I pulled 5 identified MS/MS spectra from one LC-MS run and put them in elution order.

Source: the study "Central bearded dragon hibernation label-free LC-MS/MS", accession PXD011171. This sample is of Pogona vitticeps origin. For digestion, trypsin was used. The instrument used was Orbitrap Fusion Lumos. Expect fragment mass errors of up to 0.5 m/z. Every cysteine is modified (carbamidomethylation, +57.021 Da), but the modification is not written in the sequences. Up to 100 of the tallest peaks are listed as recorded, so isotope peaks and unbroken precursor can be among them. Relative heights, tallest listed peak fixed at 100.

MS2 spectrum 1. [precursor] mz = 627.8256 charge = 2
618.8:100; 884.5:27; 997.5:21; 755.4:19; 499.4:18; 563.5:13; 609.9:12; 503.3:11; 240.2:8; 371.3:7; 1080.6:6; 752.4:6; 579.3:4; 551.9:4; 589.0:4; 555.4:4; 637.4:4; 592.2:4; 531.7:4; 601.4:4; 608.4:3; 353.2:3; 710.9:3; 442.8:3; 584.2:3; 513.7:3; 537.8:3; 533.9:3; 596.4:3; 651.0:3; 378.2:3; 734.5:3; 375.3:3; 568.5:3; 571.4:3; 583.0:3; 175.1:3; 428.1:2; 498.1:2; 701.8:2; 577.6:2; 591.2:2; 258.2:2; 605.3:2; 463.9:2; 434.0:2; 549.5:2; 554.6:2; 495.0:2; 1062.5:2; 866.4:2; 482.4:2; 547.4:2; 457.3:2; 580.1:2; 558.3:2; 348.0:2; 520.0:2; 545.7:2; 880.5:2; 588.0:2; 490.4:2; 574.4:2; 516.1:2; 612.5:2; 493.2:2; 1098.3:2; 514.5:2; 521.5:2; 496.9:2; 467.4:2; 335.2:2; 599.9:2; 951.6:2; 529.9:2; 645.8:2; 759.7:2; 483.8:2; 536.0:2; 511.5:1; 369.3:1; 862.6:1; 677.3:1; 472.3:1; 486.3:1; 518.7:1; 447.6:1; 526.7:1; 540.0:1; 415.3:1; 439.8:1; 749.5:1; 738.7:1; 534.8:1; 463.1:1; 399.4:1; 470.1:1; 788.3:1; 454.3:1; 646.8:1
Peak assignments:
- y1, 175.1
- b2-H2O, 240.2
- b2, 258.2
- b3-H2O, 353.2
- b3, 371.3
- y3, 375.3
- b4-H2O, 482.4
- y8++, 499.4
- y4, 503.3
- y9++, 563.5
- y5-NH3, 601.4
- parent-H2O++, 618.8
- b5, 637.4
- b6-H2O, 734.5
- b6, 752.4
- y6, 755.4
- y7-H2O, 866.4
- b7, 880.5
- y7, 884.5
- y8, 997.5
- b9-H2O, 1062.5
- b9, 1080.6
Best match: EKIEHDKAER, probability 0.99
Molecular formula: C52H87N17O19
Intensity explained: 61%
Protein match: UBX domain-containing protein 1 (UBXN1, A0ABM5F560)
Protein positions: 173-182
Taxon: Pogona vitticeps
Observed mass: 1253.637 Da

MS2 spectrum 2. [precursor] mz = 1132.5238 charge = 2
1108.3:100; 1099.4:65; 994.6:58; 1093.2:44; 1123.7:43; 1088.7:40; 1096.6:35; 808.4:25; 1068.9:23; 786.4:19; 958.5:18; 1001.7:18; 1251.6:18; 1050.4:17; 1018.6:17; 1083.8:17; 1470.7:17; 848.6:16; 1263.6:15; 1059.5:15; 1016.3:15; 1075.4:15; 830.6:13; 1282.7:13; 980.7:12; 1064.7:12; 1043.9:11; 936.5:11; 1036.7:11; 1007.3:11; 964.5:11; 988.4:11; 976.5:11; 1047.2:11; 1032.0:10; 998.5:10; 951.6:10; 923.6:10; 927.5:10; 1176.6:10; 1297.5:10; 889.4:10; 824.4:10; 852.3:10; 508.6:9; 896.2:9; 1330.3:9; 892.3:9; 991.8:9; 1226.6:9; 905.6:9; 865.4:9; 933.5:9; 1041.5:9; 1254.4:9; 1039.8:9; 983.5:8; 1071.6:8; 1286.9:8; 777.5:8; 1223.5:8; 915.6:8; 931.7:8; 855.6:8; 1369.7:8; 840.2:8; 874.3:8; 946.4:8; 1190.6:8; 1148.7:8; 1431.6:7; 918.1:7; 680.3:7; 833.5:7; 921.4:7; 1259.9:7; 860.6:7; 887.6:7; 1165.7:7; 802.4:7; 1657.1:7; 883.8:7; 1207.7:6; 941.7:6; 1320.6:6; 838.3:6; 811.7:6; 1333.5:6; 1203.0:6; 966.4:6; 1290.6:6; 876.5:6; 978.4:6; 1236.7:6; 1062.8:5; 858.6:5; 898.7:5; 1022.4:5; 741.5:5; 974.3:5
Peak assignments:
- y7, 833.5
- y8-NH3, 887.6
- y18++, 936.5
- b19++, 951.6
- b10-H2O, 964.5
- y9, 1001.7
- b11-NH3, 1022.4
- y10-NH3, 1071.6
- y10, 1088.7
- parent-H2O++, 1123.7
- b12, 1176.6
- y11-H2O, 1207.7
- b13, 1263.6
- y12, 1282.7
- y13, 1369.7
- b15, 1431.6
- y14, 1470.7
Best match: SSMSSQSVTSGHSPAKNDLESK, probability 0.99
Molecular formula: C90H150N28O38S
Intensity explained: 18%
Protein match: LIM domain-binding protein 3 isoform X1 (LDB3, A0A6J0ULN4)
Protein positions: 166-187
Taxon: Pogona vitticeps
Observed mass: 2263.033 Da

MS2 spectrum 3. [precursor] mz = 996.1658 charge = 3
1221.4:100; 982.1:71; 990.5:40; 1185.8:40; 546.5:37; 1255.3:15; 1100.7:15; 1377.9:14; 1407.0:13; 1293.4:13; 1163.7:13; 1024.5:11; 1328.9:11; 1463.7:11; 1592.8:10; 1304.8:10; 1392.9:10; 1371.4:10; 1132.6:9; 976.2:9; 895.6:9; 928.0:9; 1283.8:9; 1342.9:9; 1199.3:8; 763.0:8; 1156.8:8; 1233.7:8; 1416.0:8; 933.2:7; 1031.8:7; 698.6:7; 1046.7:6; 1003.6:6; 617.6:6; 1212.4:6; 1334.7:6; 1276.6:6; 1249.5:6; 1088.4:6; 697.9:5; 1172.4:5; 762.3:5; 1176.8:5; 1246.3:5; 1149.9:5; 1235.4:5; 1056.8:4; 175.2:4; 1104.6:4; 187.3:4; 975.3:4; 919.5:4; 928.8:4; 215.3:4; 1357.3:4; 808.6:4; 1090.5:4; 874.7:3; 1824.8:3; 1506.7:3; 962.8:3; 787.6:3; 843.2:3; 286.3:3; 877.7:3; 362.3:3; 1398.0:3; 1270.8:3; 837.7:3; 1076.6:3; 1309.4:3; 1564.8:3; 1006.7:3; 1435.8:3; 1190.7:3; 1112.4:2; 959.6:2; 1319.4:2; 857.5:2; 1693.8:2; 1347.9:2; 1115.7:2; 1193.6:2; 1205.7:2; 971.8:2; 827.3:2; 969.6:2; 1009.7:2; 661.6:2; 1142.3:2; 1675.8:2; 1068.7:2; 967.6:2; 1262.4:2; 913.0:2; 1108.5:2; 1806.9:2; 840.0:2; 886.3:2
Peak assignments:
- y1, 175.2
- b2, 215.3
- b3, 362.3
- y6, 546.5
- y13++, 697.9
- y14++, 762.3
- b7, 787.6
- b8-NH3, 857.5
- y17++, 928.0
- b17++, 982.1
- parent-H2O+++, 990.5
- b9, 1003.6
- y10, 1024.5
- b18++, 1046.7
- y20++, 1100.7
- b10, 1132.6
- y21++, 1156.8
- b20++, 1163.7
- y22++, 1185.8
- a11, 1205.7
- b21++, 1221.4
- b11, 1233.7
- y12-NH3, 1276.6
- b23++, 1293.4
- b12, 1334.7
- b24++, 1342.9
- b25++, 1371.4
- y25-H2O++, 1377.9
- b26++, 1407.0
- b13, 1463.7
- y14-NH3, 1506.7
- b14, 1592.8
- b15-H2O, 1675.8
- b15, 1693.8
- b16, 1806.9
Best match: TLFVRGLSEETTEETLRESFDGSVGAR, probability 0.99
Molecular formula: C127H204N36O47
Intensity explained: 64%
Protein match: Nucleolin (NCL, A0A6J0V1U9)
Protein positions: 557-583
Taxon: Pogona vitticeps
Observed mass: 2985.476 Da

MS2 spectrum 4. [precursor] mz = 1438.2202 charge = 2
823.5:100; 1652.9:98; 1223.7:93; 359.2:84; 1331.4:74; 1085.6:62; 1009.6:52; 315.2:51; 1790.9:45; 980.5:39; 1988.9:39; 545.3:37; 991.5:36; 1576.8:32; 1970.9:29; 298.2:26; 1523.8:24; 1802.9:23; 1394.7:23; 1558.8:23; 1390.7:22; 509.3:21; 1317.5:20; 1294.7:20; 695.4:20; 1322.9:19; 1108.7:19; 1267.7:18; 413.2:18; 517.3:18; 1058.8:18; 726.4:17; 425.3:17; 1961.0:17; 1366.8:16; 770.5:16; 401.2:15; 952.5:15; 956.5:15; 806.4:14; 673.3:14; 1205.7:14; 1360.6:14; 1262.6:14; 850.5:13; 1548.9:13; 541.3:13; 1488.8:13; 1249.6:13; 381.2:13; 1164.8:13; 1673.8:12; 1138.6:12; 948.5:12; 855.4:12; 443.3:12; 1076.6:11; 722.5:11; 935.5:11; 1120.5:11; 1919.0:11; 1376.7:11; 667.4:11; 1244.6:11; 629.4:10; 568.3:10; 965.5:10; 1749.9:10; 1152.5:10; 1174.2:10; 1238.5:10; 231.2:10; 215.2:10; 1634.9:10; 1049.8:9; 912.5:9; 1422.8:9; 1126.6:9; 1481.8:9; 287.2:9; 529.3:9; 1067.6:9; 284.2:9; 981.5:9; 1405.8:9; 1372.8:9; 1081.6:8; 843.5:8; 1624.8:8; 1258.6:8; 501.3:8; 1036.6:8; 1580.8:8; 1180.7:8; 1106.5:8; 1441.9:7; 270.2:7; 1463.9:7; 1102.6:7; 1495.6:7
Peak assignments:
- y2, 215.2
- b2, 231.2
- b3, 359.2
- y3, 401.2
- a4, 517.3
- y4, 529.3
- b4, 545.3
- b5, 673.3
- b6, 770.5
- y6, 843.5
- b7, 956.5
- b8-H2O, 1067.6
- b8, 1085.6
- y9, 1126.6
- b19++, 1174.2
- y10, 1223.7
- a10, 1267.7
- b21++, 1331.4
- a11, 1366.8
- y22++, 1372.8
- b11-H2O, 1376.7
- b11, 1394.7
- y12, 1481.8
- b12, 1523.8
- y13, 1580.8
- a13, 1624.8
- b13-H2O, 1634.9
- b13, 1652.9
- b14, 1749.9
- y15, 1790.9
Best match: MVQWKPWEPLVEEPPADQWKWPV, probability 0.99
Molecular formula: C139H195N31O34S
Intensity explained: 40%
Protein match: NADH dehydrogenase [ubiquinone] 1 alpha subcomplex subunit 5 (NDUFA5, A0A6J0UHS9)
Protein positions: 94-116
Taxon: Pogona vitticeps
Observed mass: 2874.426 Da

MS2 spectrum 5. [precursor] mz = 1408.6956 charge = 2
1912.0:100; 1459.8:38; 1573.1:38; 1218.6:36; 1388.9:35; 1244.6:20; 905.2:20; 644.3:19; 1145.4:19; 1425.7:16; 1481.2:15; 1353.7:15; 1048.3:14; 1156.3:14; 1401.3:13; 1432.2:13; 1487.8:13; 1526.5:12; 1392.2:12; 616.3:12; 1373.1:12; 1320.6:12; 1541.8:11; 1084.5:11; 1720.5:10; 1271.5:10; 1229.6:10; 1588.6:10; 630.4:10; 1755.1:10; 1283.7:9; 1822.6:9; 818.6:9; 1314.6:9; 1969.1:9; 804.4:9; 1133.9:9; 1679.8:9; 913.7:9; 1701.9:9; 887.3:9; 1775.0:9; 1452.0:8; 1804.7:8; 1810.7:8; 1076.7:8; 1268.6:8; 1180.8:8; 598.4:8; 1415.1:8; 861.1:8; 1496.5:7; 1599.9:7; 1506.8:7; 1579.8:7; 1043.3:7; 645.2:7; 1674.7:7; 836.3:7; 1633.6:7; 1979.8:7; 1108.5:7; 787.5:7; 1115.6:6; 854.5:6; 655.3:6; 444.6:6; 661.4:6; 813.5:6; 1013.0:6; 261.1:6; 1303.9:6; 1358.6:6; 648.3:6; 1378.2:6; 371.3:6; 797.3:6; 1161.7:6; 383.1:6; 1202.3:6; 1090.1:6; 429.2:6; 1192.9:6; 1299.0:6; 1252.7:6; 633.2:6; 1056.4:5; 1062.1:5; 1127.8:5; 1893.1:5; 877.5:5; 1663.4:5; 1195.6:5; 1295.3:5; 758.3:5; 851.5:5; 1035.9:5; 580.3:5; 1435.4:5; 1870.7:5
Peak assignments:
- a5, 616.3
- b5, 644.3
- b5 iso1, 645.2
- b6, 804.4
- y6, 818.6
- y15++, 851.5
- a7, 877.5
- b7-H2O, 887.3
- b7, 905.2
- y8, 1048.3
- b9, 1115.6
- y9, 1161.7
- y10, 1218.6
- b10, 1244.6
- y11-NH3, 1314.6
- y12, 1388.9
- y13, 1459.8
- y14, 1573.1
- y15, 1701.9
- y17, 1912.0
Best match: YLTEHCTPLELAGLGLTELQELCR, probability 0.99
Molecular formula: C122H198N32O40S2
Intensity explained: 39%
Protein match: Troponin I, cardiac muscle (TNNI3, A0ABM5EI20)
Protein positions: 109-132
Taxon: Pogona vitticeps
Observed mass: 2815.377 Da